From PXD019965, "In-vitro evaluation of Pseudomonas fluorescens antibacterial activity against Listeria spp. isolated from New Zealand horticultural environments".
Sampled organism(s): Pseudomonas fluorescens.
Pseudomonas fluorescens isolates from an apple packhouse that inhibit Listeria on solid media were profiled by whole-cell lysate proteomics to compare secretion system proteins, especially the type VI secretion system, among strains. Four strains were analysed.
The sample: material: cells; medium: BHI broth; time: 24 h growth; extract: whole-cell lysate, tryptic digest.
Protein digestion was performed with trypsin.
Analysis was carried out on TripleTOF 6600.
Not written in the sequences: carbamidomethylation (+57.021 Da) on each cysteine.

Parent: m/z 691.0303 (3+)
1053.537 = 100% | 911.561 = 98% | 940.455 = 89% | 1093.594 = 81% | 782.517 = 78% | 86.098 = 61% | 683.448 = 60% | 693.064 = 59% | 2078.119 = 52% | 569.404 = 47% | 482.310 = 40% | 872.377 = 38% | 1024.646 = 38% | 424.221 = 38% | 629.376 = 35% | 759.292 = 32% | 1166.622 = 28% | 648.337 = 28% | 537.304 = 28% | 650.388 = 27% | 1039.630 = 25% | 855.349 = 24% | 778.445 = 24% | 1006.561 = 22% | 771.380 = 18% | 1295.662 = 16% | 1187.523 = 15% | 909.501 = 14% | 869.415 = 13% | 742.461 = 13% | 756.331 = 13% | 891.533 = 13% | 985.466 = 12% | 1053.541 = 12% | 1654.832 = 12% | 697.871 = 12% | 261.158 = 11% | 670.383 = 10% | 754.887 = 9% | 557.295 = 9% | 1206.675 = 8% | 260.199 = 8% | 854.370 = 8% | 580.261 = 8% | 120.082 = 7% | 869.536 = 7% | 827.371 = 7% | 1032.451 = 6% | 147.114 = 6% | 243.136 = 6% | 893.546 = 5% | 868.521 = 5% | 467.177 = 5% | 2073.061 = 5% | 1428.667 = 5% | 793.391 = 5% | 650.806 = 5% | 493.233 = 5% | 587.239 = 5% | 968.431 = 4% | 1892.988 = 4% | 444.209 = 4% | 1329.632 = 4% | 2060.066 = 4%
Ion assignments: 482.310 is y4, 629.376 is y5, 742.461 is y6, 1039.630 is y9, 467.177 is b4, 580.261 is b5, 1032.451 is b9, 1329.632 is b12, 86.098 is Imm-L/I, 120.082 is Imm-F
Best match: SSEYISTYTPSLLFPIPR
Reliability: fairly high, 90%
Formula: C97H147N21O29; Precursor mass error: +0.8 ppm; Bond coverage: 6 of 17; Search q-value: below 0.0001; Source protein: NADPH-dependent 7-cyano-7-deazaguanine reductase (queF, C3K5H2); Protein positions: 13-30; Species: Pseudomonas fluorescens